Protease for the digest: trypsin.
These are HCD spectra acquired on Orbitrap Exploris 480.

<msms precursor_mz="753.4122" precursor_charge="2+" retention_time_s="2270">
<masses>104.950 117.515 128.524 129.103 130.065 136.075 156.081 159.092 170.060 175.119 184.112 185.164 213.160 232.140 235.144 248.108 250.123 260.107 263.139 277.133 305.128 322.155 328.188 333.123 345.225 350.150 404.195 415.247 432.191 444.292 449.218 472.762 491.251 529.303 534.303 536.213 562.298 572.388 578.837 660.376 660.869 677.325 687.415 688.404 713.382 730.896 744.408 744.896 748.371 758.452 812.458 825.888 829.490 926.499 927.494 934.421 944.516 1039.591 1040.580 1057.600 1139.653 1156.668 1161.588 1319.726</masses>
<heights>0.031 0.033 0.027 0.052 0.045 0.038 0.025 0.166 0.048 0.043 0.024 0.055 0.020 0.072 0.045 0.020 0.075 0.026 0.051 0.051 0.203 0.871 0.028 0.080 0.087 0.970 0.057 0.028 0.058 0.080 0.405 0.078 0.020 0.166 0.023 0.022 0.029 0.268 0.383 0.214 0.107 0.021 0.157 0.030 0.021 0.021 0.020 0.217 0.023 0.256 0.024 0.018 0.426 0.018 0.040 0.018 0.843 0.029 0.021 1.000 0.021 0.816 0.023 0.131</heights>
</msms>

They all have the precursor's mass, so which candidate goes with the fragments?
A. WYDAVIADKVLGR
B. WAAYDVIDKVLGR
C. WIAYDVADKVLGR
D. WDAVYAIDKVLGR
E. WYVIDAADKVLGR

E, which is WYVIDAADKVLGR. The b and y ions that match come to 16 for A, 10 for B, 12 for C, 10 for D and 23 for E.

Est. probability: 0.99
Peak assignments:
136.075,imm. Y
159.092,imm. W
175.119,y1
185.164,internal VI-CO
213.160,internal VI
232.140,y2
235.144,internal YV-CO
263.139,internal YV
322.155,a2
328.188,internal VID
345.225,y3
350.150,b2
415.247,y8++
444.292,y4
449.218,b3
472.762,y9++
491.251,internal YVID
529.303,y10++
534.303,a4
562.298,b4
572.388,y5
578.837,y11++
677.325,b5
687.415,y6
744.408,precursor-H2O++
744.896,precursor-NH3++
748.371,b6
758.452,y7
812.458,y8-NH3
829.490,y8
926.499,y9-H2O
927.494,y9-NH3
934.421,b8
944.516,y9
1039.591,y10-H2O
1040.580,y10-NH3
1057.600,y10
1156.668,y11
1161.588,b10
1319.726,y12